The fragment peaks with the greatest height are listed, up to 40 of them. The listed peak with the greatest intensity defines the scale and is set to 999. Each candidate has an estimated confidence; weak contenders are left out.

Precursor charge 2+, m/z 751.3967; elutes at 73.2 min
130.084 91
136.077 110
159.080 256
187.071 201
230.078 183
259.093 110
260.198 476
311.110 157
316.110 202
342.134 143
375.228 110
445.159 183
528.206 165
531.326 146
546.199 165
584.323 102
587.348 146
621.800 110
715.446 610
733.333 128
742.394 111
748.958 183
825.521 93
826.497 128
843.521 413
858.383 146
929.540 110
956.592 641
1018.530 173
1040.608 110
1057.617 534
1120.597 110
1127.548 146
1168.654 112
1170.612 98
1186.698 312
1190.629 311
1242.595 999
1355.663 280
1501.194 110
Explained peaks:
| m/z | ion |
|---|---|
| 260.198 | y2 |
| 375.228 | y3 |
| 531.326 | y4 |
| 715.446 | y6 |
| 843.521 | y7 |
| 956.592 | y8 |
| 1057.617 | y9 |
| 1186.698 | y10 |
| 187.071 | b2 |
| 316.110 | b3 |
| 445.159 | b4 |
| 546.199 | b5 |
| 858.383 | b8 |
| 1127.548 | b10 |
| 1242.595 | b11 |
| 621.800 | b11^2+ |
| 1355.663 | b12 |
| 130.084 | y1-17 |
| 1040.608 | y9-17 |
| 1168.654 | y10-18 |
| 742.394 | p-18^2+ |
| 259.093 | EE internal |
Putative peptide: DAEETLQALRDIK
ID confidence: 99%
Close rivals: -
Modifications: none | Molecular formula: C63H108N18O24 | Calculated monoisotopic mass: 1500.7784 Da | Precursor mass error: +0.3 ppm | Share of listed intensity explained: 70% | Precursor neutral mass: 1500.779 Da

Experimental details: Recorded for this sample: organism: Hordeum vulgare; strain: Golden Promise; material: embryo; extract: phosphopeptide enrichment (HAMMOC, titania). The peptides result from digestion with trypsin. The instrument in this experiment was TripleTOF 5600.